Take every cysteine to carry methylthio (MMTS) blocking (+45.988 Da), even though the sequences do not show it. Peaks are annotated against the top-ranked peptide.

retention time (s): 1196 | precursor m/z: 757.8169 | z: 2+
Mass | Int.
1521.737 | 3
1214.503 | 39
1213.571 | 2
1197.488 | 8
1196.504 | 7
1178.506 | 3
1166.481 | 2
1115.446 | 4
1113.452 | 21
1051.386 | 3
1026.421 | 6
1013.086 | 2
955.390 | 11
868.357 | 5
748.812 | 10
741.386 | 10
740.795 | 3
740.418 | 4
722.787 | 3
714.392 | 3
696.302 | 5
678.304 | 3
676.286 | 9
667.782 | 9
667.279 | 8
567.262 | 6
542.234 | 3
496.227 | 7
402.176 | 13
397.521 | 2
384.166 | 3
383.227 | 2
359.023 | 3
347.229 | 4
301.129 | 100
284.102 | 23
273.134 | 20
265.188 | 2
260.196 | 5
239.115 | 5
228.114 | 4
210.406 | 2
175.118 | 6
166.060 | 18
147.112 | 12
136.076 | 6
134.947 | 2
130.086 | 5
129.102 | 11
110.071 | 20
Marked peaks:
110.071: Imm-H
129.102: y1-H2O
130.086: y1-NH3
136.076: Imm-Y
147.112: y1
239.115: int(HT)
260.196: y2
273.134: a2
301.129: b2
347.229: y3
384.166: b3-H2O
402.176: b3
496.227: y4
542.234: b5-H2O
567.262: y5
667.279: y13-H2O(2+)
667.782: y13-H2O(2+) iso1
676.286: y13(2+)
696.302: y6
748.812: p-H2O(2+)
868.357: y8
955.390: y9
1026.421: y10
1113.452: y11
1196.504: y12-H2O
1197.488: y12-NH3
1214.503: y12
Candidate peptides:
#1 YHTSASGDEACSLK, 99%
Mass error: +1.0 ppm; Share of listed intensity explained: 77%; Bonds covered: 12 of 13

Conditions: For digestion, trypsin was used. Fragmentation was carried out by HCD, with Orbitrap Exploris 480 as the instrument.